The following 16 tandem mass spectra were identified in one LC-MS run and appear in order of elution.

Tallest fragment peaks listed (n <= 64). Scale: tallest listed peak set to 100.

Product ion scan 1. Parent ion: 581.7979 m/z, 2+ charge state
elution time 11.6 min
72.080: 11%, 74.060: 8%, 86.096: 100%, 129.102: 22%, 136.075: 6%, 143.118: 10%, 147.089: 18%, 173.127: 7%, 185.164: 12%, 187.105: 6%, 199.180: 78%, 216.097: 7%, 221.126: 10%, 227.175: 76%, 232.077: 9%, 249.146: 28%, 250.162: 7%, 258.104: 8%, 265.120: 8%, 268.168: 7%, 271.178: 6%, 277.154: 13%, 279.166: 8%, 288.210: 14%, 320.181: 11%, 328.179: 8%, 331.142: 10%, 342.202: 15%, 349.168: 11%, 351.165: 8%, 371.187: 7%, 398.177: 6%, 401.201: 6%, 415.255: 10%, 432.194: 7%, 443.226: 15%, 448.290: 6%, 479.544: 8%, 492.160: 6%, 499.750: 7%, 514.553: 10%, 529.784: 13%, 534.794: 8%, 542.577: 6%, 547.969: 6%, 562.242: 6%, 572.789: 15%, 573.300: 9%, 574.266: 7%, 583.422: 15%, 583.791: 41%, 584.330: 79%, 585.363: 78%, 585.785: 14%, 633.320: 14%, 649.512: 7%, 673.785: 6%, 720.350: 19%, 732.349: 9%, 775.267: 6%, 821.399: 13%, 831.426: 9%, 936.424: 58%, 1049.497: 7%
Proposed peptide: LLDTSESEIR [99%]
What each peak is: 74.060: immonium T, 86.096: immonium L/I, 199.180: a2, 227.175: b2, 271.178: y2-NH3, 342.202: b3, 572.789: precursor-H2O++, 633.320: y5, 720.350: y6, 821.399: y7, 936.424: y8

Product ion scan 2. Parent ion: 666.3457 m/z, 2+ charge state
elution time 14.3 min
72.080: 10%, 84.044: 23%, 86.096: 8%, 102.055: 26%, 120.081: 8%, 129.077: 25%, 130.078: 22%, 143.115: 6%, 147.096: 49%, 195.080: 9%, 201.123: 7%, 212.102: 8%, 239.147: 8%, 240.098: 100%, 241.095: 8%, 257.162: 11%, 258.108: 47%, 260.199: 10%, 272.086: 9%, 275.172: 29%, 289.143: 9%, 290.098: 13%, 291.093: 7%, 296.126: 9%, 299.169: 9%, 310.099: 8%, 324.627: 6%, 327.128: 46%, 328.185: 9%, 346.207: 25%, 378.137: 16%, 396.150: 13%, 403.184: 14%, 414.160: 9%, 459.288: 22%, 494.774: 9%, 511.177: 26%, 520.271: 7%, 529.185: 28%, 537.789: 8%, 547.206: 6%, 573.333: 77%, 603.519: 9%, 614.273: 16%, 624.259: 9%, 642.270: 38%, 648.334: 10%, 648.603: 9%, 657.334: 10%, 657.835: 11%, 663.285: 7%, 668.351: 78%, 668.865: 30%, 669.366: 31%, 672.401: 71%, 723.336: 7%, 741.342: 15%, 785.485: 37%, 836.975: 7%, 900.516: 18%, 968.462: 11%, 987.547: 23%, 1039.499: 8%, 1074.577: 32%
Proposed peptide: EQSSDIVNLAQK [90%]
What each peak is: 72.080: immonium V, 84.044: immonium E-H2O, 86.096: immonium L/I, 102.055: a1, 240.098: b2-H2O, 257.162: y2-H2O, 258.108: b2, 272.086: int. SSD-H2O, 275.172: y2, 290.098: int. SSD, 299.169: int. NLA, 327.128: b3-H2O, 328.185: int. DIV, 346.207: y3, 403.184: int. SSDI, 414.160: b4-H2O, 459.288: y4, 529.185: b5-H2O, 537.789: y10++, 547.206: b5, 573.333: y5, 642.270: b6-H2O, 657.334: precursor-H2O++, 657.835: precursor-NH3++, 672.401: y6, 741.342: b7-H2O, 785.485: y7, 900.516: y8, 968.462: b9-H2O, 987.547: y9, 1039.499: b10-H2O, 1074.577: y10

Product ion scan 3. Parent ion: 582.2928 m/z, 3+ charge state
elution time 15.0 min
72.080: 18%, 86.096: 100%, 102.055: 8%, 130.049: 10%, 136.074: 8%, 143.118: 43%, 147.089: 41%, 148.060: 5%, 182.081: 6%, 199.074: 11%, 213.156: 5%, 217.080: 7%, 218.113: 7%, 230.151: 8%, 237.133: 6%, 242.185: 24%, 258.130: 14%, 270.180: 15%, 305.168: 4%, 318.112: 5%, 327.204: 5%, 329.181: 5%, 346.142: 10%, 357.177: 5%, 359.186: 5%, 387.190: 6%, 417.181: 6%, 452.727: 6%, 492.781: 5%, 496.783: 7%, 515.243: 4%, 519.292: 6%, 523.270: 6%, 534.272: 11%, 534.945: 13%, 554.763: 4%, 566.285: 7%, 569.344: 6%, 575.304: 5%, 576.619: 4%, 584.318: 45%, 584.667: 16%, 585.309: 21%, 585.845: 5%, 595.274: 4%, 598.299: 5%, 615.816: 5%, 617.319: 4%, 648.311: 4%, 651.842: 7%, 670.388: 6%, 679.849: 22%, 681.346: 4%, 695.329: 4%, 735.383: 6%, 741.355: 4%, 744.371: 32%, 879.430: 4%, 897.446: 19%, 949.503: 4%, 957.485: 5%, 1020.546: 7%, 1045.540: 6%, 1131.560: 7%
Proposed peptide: SGIEGAVSSSEATTAHLK [90%]
What each peak is: 72.080: immonium V, 86.096: immonium L/I, 102.055: immonium E, 230.151: a3, 242.185: y2-H2O, 357.177: int. GIEG, 387.190: b4, 515.243: b6, 566.285: y11++, 569.344: y5, 576.619: precursor-NH3+++, 615.816: y12++, 670.388: y6, 679.849: y14++, 744.371: y15++, 957.485: y9, 1131.560: y11

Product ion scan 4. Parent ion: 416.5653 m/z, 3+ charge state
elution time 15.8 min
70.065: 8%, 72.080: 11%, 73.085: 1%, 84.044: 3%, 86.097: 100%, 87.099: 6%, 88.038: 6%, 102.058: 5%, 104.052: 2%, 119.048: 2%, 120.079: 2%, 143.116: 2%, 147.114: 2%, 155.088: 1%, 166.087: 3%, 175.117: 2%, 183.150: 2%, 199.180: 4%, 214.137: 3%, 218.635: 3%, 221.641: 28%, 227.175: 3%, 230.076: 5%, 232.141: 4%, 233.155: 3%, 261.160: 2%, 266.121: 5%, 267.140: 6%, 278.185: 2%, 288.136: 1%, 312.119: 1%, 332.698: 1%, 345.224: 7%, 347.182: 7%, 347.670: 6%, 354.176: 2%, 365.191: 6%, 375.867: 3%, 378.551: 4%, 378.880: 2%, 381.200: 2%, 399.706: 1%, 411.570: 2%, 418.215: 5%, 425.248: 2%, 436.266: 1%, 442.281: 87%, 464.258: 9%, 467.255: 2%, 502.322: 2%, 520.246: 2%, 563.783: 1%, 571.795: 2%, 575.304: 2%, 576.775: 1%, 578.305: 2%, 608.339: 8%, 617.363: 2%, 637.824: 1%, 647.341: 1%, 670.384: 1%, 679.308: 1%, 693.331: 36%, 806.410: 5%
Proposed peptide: HQVVNDLPLGR [99%]
What each peak is: 70.065: immonium P, 72.080: immonium V, 73.085: immonium V isotope, 84.044: immonium Q-NH3, 86.097: immonium L/I, 87.099: immonium L/I isotope, 88.038: immonium D, 175.117: y1, 221.641: y4++, 230.076: int. ND, 232.141: y2, 266.121: b2, 278.185: y5++, 345.224: y3, 347.182: b3-H2O, 365.191: b3, 425.248: y4-NH3, 436.266: a4, 442.281: y4, 464.258: b4, 578.305: b5, 670.384: y6, 693.331: b6, 806.410: b7

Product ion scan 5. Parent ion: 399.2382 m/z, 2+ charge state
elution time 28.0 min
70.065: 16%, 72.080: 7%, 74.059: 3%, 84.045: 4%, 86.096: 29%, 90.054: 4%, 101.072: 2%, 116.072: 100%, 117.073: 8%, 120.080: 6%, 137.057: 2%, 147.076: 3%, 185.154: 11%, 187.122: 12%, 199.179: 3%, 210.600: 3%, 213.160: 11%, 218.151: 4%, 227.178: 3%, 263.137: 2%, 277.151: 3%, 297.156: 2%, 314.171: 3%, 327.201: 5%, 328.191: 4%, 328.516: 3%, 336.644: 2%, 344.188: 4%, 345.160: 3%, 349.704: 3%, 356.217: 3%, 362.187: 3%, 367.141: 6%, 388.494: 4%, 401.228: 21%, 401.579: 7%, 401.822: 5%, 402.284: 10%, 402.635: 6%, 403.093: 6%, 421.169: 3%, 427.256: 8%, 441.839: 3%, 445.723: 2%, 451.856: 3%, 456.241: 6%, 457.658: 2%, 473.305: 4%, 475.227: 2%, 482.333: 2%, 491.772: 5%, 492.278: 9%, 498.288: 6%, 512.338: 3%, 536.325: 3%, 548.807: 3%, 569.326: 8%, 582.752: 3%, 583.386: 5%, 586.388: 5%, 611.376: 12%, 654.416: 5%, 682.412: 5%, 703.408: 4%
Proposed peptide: ILEAIAAP [90%]
What each peak is: 70.065: immonium P, 84.045: immonium E-H2O, 86.096: immonium L/I, 116.072: y1, 199.179: a2, 227.178: b2, 314.171: int. LEA, 327.201: int. AIAA, 356.217: b3, 427.256: b4, 583.386: a6, 611.376: b6, 654.416: a7, 682.412: b7

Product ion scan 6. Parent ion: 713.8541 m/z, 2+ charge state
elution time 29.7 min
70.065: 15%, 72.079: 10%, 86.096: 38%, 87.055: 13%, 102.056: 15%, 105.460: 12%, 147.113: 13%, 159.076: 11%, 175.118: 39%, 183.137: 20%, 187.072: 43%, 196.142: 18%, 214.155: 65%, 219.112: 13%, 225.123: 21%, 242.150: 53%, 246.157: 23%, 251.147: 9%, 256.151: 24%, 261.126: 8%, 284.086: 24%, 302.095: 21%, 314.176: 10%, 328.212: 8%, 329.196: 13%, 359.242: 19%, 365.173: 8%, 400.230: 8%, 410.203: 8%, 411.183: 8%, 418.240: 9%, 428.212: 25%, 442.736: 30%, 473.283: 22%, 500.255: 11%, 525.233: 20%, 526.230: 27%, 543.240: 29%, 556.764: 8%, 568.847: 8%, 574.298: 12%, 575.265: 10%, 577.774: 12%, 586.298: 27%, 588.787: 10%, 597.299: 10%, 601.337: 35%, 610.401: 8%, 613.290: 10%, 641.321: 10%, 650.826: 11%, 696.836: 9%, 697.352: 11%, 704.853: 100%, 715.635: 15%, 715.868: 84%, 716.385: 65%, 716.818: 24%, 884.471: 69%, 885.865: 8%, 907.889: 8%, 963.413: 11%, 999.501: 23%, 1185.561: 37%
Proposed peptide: QLGEDPWQNIAR [99%]
What each peak is: 70.065: immonium P, 86.096: immonium L/I, 87.055: immonium N, 102.056: immonium E, 159.076: int. GE-CO, 175.118: y1, 187.072: int. GE, 214.155: a2, 225.123: b2-NH3, 242.150: b2, 246.157: y2, 359.242: y3, 410.203: b4-H2O, 411.183: b4-NH3, 428.212: b4, 442.736: y7++, 473.283: y4, 500.255: y8++, 525.233: b5-H2O, 543.240: b5, 601.337: y5, 641.321: y11-NH3++, 704.853: precursor-H2O++, 884.471: y7, 999.501: y8, 1185.561: y10

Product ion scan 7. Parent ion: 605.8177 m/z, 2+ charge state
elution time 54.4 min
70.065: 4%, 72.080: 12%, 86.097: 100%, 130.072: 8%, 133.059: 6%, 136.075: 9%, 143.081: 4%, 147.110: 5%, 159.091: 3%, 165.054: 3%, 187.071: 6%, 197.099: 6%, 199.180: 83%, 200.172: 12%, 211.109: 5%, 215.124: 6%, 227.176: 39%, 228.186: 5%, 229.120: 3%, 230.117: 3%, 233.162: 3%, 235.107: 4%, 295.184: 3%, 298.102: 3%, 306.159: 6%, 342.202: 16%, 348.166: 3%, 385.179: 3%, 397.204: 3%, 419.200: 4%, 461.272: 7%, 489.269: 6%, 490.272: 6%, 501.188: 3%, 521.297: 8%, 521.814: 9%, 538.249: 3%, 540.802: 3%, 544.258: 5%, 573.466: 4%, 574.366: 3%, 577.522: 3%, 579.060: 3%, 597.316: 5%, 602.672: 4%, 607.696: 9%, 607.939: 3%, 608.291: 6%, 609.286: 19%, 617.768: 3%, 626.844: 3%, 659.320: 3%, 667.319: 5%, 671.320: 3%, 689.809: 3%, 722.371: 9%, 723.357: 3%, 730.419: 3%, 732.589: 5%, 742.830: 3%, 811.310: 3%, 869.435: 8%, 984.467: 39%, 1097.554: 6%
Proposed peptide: IIDFLADEFK [99%]
What each peak is: 86.097: immonium L/I, 187.071: int. AD, 199.180: a2, 227.176: b2, 229.120: int. ID, 342.202: b3, 461.272: a4, 489.269: b4, 538.249: y4, 609.286: y5, 722.371: y6, 869.435: y7, 984.467: y8, 1097.554: y9

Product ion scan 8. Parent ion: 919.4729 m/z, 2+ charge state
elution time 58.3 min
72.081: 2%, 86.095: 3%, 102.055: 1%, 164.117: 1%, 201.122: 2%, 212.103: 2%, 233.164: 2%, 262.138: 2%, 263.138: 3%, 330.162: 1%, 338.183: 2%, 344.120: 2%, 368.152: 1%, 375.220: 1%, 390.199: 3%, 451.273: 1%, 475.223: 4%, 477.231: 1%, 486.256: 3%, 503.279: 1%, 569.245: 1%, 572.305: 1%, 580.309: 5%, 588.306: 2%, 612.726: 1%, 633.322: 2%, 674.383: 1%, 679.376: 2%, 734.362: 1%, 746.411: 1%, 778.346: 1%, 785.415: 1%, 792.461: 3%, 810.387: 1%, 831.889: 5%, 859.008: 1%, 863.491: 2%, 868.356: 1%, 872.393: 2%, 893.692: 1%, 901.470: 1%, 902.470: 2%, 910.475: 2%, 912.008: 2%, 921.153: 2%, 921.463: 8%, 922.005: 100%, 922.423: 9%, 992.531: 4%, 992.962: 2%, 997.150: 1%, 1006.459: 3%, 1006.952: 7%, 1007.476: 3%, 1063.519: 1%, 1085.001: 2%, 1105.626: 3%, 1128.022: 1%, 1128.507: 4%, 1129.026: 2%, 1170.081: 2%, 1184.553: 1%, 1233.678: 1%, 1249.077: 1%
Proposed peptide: LDTSSTQLEALVEIYR [90%]
What each peak is: 72.081: immonium V, 86.095: immonium L/I, 102.055: immonium E, 201.122: a2, 330.162: b3, 338.183: y2, 451.273: y3, 580.309: y4, 679.376: y5, 792.461: y6, 863.491: y7, 910.475: precursor-H2O++, 992.531: y8, 1105.626: y9, 1233.678: y10

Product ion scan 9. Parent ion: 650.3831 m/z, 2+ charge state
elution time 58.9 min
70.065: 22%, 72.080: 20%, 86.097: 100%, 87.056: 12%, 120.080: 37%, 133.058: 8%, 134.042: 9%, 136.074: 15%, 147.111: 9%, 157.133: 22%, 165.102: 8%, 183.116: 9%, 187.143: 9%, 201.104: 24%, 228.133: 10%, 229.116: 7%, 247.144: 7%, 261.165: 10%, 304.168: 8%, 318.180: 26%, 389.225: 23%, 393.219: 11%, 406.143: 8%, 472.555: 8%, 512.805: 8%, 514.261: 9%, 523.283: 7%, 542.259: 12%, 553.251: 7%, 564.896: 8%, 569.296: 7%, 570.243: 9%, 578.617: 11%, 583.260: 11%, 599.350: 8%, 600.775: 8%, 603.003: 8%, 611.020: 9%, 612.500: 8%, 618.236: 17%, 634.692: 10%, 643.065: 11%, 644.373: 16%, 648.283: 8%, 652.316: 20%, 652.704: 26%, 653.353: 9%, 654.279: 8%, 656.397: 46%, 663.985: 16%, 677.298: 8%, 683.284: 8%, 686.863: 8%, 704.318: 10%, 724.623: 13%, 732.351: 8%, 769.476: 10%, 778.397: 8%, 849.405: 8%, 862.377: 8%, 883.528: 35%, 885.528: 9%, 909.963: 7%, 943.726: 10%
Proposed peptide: IGFVNIPAVLEK [90%]
What each peak is: 70.065: immonium P, 72.080: immonium V, 86.097: immonium L/I, 87.056: immonium N, 120.080: immonium F, 147.111: y1, 318.180: b3, 514.261: b5-NH3, 644.373: b6, 656.397: y6, 769.476: y7, 883.528: y8

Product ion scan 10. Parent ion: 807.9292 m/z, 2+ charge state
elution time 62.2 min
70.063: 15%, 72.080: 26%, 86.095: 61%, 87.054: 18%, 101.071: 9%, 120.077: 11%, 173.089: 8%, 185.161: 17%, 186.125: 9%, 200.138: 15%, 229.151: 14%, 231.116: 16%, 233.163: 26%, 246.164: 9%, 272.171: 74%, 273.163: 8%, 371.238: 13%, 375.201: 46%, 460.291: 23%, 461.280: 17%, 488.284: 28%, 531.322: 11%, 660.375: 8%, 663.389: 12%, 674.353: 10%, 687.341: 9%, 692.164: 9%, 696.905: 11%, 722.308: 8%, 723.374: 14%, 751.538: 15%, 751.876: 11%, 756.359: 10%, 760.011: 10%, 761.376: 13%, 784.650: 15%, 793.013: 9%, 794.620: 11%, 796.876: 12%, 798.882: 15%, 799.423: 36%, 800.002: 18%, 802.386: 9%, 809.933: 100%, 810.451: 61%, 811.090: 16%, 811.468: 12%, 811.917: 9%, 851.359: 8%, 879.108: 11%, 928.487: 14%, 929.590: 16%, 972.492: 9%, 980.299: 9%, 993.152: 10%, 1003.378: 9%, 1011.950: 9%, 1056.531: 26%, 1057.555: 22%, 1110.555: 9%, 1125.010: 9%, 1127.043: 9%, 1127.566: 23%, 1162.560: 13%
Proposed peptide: LFNIAEQIEDAVPR [90%]
What each peak is: 70.063: immonium P, 72.080: immonium V, 86.095: immonium L/I, 87.054: immonium N, 101.071: immonium Q, 233.163: a2, 272.171: y2, 371.238: y3, 375.201: b3, 460.291: a4, 488.284: b4, 799.423: y7, 1056.531: y9, 1110.555: y10-NH3, 1127.566: y10

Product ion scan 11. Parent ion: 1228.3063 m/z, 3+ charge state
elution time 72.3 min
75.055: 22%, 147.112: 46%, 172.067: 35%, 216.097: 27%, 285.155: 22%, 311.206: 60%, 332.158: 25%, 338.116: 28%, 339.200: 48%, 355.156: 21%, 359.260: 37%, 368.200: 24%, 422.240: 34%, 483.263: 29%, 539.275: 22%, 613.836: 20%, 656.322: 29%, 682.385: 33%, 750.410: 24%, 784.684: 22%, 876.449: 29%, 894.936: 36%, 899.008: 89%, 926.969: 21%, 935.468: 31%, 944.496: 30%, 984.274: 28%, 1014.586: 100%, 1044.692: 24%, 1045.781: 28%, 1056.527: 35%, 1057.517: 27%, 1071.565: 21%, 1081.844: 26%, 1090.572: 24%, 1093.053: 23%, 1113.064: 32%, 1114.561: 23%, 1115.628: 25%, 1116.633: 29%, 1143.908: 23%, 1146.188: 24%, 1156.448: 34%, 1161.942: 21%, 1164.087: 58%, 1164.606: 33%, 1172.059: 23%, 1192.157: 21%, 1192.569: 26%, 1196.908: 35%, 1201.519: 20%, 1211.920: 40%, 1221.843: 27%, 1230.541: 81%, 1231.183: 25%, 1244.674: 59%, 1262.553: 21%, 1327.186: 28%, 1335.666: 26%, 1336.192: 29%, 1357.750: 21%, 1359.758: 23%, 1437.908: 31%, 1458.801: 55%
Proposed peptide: GNTLGLSLGFSHPVDYEVPAGITIETPSQTEIIVK [90%]
What each peak is: 147.112: y1, 339.200: int. PAGI, 359.260: y3, 368.200: b4-H2O, 539.275: b6-NH3, 613.836: y11-H2O++, 656.322: int. PSQTEI, 899.008: y17++, 935.468: b18-NH3++, 1014.586: y9, 1056.527: b21++, 1113.064: b22++, 1115.628: y10, 1116.633: y10 isotope, 1244.674: y11, 1357.750: y12, 1458.801: y13

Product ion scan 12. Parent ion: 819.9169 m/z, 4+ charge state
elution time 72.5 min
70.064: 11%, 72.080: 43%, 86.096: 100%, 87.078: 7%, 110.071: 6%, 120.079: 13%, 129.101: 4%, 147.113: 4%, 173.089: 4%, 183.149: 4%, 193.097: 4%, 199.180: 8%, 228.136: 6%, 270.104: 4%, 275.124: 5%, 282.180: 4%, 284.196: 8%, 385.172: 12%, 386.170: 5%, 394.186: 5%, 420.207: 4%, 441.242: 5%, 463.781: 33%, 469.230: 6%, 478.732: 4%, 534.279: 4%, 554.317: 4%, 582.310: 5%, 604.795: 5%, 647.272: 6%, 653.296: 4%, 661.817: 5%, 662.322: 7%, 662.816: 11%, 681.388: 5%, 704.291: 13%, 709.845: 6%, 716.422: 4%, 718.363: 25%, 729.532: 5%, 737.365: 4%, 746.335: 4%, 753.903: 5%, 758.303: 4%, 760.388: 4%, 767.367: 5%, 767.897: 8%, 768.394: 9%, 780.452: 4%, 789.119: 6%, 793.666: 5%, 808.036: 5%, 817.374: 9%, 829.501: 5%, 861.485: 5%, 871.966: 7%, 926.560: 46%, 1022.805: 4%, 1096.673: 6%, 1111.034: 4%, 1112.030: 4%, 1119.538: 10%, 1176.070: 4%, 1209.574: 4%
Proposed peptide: HHQTYVTNLNNLVPGTEFDGLPLEEIVVK [90%]
What each peak is: 70.064: immonium P, 72.080: immonium V, 86.096: immonium L/I, 110.071: immonium H, 120.079: immonium F, 147.113: y1, 228.136: int. NL, 275.124: b2, 385.172: b3-H2O, 463.781: y8++, 469.230: int. PLEE, 604.795: b10++, 647.272: int. PGTEFD, 653.296: b11-NH3++, 661.817: b11++, 662.322: b11++ isotope, 681.388: int. PLEEIV, 709.845: b12-NH3++, 716.422: y6, 718.363: b12++, 767.897: b13++, 768.394: b13++ isotope, 829.501: y7, 871.966: y16++, 926.560: y8, 1096.673: y10, 1111.034: b20-NH3++, 1119.538: b20++, 1176.070: b21++

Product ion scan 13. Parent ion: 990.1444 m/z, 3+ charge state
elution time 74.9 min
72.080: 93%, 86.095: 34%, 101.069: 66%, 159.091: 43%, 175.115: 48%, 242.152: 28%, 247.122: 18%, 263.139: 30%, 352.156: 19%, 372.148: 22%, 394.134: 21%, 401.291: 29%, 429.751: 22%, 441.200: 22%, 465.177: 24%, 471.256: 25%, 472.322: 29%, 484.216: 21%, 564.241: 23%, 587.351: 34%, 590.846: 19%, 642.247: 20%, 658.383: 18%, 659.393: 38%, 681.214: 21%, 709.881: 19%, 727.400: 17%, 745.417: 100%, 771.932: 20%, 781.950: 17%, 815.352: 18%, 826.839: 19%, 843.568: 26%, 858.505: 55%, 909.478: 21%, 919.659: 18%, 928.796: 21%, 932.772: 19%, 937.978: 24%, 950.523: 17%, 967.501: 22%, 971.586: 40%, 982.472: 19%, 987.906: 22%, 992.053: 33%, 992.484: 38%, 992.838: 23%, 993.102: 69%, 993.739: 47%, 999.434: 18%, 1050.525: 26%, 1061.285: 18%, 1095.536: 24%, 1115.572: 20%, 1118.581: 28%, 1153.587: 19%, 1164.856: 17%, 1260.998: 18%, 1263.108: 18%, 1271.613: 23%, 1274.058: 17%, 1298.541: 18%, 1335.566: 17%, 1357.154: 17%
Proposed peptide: YDWVTGANEFDAGAASDQVLISADAIIR [90%]
What each peak is: 72.080: immonium V, 86.095: immonium L/I, 101.069: immonium Q, 159.091: immonium W, 372.148: int. GANE, 401.291: y3, 429.751: y8++, 465.177: b3, 472.322: y4, 564.241: b4, 587.351: y5, 590.846: y11-H2O++, 658.383: y6, 727.400: y7-H2O, 745.417: y7, 771.932: y15++, 858.505: y8, 971.586: y9, 1115.572: y22-NH3++, 1298.541: b11

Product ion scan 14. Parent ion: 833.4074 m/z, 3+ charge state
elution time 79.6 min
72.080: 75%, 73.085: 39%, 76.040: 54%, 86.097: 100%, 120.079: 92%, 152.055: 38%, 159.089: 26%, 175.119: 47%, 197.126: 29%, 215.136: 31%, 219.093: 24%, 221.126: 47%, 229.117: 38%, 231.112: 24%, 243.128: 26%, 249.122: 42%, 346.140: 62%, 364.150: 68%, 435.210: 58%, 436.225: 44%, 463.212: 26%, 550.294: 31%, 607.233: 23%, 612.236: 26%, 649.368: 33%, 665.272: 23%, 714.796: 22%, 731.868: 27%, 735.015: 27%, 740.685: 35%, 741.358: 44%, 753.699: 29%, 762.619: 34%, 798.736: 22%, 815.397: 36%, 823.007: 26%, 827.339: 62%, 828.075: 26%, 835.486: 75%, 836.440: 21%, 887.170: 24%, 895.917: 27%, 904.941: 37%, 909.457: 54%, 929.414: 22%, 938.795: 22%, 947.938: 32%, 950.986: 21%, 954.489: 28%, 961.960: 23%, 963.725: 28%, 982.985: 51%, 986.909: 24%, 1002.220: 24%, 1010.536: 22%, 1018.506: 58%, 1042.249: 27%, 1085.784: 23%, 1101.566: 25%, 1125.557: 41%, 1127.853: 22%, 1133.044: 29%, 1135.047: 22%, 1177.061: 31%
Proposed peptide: FTDVAGVEEAKEDVVEMVDFLR [90%]
What each peak is: 72.080: immonium V, 86.097: immonium L/I, 120.079: immonium F, 175.119: y1, 221.126: a2, 229.117: int. VE, 231.112: b2-H2O, 249.122: b2, 346.140: b3-H2O, 364.150: b3, 463.212: b4, 550.294: y4, 649.368: y5, 731.868: y12-NH3++, 904.941: y15++, 909.457: y7, 954.489: y16++, 982.985: y17++, 1018.506: y18++, 1125.557: y20++

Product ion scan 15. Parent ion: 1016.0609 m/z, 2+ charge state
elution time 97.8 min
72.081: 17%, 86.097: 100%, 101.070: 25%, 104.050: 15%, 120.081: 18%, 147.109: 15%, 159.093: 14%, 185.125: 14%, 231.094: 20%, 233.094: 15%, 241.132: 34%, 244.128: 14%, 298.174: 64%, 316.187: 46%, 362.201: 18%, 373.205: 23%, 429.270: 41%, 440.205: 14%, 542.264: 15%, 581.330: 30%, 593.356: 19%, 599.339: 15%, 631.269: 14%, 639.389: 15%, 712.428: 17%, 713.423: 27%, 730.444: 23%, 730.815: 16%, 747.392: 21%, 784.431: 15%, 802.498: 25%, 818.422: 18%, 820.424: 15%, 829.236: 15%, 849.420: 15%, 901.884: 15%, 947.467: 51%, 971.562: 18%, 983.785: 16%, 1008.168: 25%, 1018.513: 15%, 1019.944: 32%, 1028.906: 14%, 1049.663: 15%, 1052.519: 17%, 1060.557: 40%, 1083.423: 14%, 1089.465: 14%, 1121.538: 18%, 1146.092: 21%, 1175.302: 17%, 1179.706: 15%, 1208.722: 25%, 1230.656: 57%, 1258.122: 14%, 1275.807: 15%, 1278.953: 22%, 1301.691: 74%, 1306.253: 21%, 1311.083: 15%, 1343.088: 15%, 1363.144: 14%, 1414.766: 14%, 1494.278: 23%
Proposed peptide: TTLISTIAGLIEADSGEVLK [90%]
What each peak is: 72.081: immonium V, 86.097: immonium L/I, 298.174: b3-H2O, 316.187: b3, 373.205: int. STIA, 429.270: b4, 599.339: b6-H2O, 712.428: b7-H2O, 730.444: b7, 747.392: y7, 818.422: y8, 947.467: y9, 971.562: b10, 1060.557: y10, 1230.656: y12, 1301.691: y13, 1414.766: y14

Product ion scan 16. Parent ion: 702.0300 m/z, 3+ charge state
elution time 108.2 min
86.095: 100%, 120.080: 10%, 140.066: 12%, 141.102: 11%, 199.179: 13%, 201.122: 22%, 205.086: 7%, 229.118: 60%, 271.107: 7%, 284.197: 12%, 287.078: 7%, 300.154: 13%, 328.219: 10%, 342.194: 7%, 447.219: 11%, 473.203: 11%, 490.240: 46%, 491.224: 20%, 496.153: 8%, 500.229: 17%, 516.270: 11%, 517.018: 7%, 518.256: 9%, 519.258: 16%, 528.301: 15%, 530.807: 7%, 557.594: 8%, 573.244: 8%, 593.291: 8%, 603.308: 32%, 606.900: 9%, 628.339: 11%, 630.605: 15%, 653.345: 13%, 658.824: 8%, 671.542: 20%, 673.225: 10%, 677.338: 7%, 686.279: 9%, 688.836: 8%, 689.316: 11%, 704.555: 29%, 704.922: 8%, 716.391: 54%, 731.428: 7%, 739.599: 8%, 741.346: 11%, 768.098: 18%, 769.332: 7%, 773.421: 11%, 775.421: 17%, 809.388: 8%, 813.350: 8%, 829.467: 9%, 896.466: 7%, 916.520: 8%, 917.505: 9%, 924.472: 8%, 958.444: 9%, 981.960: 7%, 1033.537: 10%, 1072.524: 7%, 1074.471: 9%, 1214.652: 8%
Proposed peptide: DLAFAIVDEVDSILIDEAR [99%]
What each peak is: 86.095: immonium L/I, 120.080: immonium F, 201.122: a2, 229.118: b2, 284.197: int. AIV, 300.154: b3, 447.219: b4, 473.203: y4-NH3, 516.270: y9++, 518.256: b5, 603.308: y5, 716.391: y6, 829.467: y7, 916.520: y8

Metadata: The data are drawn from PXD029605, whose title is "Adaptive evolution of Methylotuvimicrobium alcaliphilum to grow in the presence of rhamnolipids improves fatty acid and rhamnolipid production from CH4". Taxonomy: Methylotuvimicrobium alcaliphilum 20Z. The sample: material: cells; medium: Pi medium with methane. The digest was prepared with trypsin. Which instrument? 6550 iFunnel Q-TOF LC/MS.